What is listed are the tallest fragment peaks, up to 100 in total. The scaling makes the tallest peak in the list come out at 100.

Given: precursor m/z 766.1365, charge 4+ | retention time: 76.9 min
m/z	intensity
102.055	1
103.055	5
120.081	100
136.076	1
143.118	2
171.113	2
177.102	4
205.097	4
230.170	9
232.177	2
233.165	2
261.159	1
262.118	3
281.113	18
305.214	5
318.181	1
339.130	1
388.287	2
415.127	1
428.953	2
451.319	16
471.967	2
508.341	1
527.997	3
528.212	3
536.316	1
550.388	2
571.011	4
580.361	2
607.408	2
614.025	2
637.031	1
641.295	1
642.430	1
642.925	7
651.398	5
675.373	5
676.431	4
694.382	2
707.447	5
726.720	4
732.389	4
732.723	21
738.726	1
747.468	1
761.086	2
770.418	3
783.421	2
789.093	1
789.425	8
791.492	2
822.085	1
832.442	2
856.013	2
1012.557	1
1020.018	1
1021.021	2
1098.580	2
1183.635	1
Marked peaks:
- 281.113: y2 +FD
- 642.925: b3^2+ +[TMTpro]-K[TMTpro]K[TMTpro]D
- 428.953: b3^3+
- 707.447: b4^2+ +E
- 471.967: b4^3+
- 791.492: b6^2+ +PA
- 527.997: b6^3+
- 856.013: b7^2+ +E
- 571.011: b7^3+
- 614.025: b8^3+ +E
- 822.085: b14^3+
- 1012.557: b10-H3PO4^2+
- 1098.580: b12-H3PO4^2+
- 1183.635: b14-H3PO4^2+
- 143.118: internal LG-CO
- 171.113: internal LG
- 177.102: internal GF-CO
- 205.097: internal GF
- 233.165: internal LF-CO
- 261.159: internal LF
- 262.118: internal GFG
- 318.181: internal LGF
- 102.055: imm. E
- 120.081: imm. F
- 305.214: whole tag
Candidate: [TMTpro]-K[TMTpro]K[TMTpro]DEPAEES[Phospho]DGDLGFGLFD, good
PTMs: a TMTpro tag on the N-terminus, a TMTpro tag on K1, a TMTpro tag on K2 and phosphorylation on S9
Elemental formula: C114[13C]21H209N24[15N]6O47P
Error: +0.6 ppm
Intensity explained: 59%
Cleavages seen: 7 of 18
Precursor neutral mass: 3060.517 Da

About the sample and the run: Taxon: Arabidopsis thaliana. Recorded for this sample: material: seedlings; medium: MS solid medium. Digestion protease: trypsin. Acquisition details: instrument Q Exactive HF, fragmentation HCD.